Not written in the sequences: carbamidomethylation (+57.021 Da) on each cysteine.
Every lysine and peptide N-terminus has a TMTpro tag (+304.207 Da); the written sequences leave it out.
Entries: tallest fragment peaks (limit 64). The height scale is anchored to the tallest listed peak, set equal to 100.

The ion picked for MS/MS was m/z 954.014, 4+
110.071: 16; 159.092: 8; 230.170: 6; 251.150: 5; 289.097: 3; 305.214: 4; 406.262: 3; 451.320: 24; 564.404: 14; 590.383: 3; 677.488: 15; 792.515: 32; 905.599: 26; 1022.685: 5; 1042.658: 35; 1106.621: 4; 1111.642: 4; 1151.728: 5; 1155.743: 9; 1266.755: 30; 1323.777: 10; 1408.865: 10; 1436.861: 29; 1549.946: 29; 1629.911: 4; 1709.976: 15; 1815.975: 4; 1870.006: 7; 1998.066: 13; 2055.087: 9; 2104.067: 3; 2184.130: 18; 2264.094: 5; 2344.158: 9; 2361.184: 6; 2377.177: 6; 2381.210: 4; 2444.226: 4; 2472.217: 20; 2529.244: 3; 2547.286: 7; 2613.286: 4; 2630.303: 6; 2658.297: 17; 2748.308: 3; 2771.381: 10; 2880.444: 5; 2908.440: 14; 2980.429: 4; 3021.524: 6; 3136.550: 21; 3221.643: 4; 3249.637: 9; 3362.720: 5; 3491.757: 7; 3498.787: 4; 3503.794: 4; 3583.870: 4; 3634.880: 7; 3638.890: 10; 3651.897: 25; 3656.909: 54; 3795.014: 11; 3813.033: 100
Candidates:
1) TALKEDGILCCQGECQWLHLDLIK	almost certain
Monoisotopic mass: 3812.0245 Da | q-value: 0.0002 | Observed mass: 3812.027 Da | Order not shown by the fragments: A2-L3
Fragment assignments: 110.071 [immonium H], 159.092 [immonium W], 251.150 [internal LH], 289.097 [internal CQ], 305.214 [whole tag], 406.262 [b1], 451.320 [y1], 564.404 [y2], 590.383 [b3], 677.488 [y3], 792.515 [y4], 905.599 [y5], 1022.685 [b4], 1042.658 [y6], 1151.728 [b5], 1155.743 [y7], 1266.755 [b6], 1323.777 [b7], 1408.865 [a8], 1436.861 [b8], 1549.946 [b9], 1629.911 [y10], 1709.976 [b10], 1815.975 [y12], 1870.006 [b11], 1998.066 [b12], 2055.087 [b13], 2104.067 [y14], 2184.130 [b14], 2264.094 [y15], 2344.158 [b15], 2377.177 [y16], 2444.226 [a16], 2472.217 [b16], 2547.286 [y18], 2630.303 [a17], 2658.297 [b17], 2771.381 [b18], 2880.444 [a19], 2908.440 [b19], 3021.524 [b20], 3136.550 [b21], 3221.643 [a22], 3249.637 [b22], 3362.720 [b23], 3813.033 [p]

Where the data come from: Source species: Rattus norvegicus. Experimental condition: material: hippocampus; time: young adult (8 weeks old at start); tmt mix: ethanol gavage and water gavage rats; fraction: 8. Digested with trypsin. The measurements were made on Q Exactive HF.